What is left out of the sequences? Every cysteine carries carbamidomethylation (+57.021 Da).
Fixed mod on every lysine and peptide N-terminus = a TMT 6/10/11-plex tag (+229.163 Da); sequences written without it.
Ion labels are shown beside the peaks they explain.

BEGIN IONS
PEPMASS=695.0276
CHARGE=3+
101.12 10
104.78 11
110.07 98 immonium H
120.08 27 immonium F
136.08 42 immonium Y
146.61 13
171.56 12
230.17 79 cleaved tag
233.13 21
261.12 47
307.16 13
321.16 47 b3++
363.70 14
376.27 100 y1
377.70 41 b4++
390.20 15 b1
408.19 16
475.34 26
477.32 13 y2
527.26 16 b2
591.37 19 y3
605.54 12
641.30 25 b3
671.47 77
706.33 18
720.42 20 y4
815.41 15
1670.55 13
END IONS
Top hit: CHNLFALYDENTK
Estimated confidence: 0.99
Also possible: none
Formula: C87[13C]8H145N21[15N]2O27S; Precursor error: -0.0 ppm; Species: Homo sapiens; Termini: one end was not made by the enzyme; Order taken from the database: F5-D9

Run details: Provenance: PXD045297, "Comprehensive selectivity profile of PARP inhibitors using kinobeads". Source organism: Homo sapiens. Experimental condition: material: lysate mix of HEK293, K-562, HepG2 cells and placenta; method: kinobeads pull-down, TMT labelled. Digestion protease: trypsin.